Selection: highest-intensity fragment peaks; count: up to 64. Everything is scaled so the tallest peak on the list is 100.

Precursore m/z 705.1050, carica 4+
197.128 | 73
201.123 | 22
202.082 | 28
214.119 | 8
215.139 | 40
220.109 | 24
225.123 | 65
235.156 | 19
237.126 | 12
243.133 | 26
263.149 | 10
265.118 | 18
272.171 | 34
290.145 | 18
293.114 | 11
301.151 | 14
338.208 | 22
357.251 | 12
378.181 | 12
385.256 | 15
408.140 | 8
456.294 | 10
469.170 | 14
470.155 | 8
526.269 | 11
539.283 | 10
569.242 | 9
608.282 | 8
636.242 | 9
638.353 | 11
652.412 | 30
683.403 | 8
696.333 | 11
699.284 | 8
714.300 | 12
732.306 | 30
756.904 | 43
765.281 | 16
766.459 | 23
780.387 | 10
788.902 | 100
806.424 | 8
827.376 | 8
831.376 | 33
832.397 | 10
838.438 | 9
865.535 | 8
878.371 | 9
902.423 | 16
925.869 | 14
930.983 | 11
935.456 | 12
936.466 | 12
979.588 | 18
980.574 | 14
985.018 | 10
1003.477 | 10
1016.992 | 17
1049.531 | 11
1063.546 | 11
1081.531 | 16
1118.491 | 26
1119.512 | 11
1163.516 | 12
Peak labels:
788.902	y13^2
225.123	b2-18
756.904	y13-64^2
215.139	a2
243.133	b2
338.208	b3-18
1016.992	y18^2
1081.531	y19^2
301.151	int SNV
357.251	y3
930.983	y16^2
638.353	b6-18
526.269	y13^3
780.387	y13-17^2
539.283	b5-18
838.438	y14^2
683.403	y6
Likeliest peptide: [Acetyl]-SLLSNVEGDNAVPM[Oxidation]QHNNRPTQPLK
Estimated confidence: 0.30
Next best: another sequence or form - 0.70
Neutral mass: 2816.391 Da

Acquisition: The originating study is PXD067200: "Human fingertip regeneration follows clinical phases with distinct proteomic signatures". The analysed material came from Homo sapiens. Sample details: material: wound fluid; clinical group: fingertip amputation wound; treatment: silicone finger cap. Proteolysis: trypsin. The mass spectrometer was Q Exactive HF.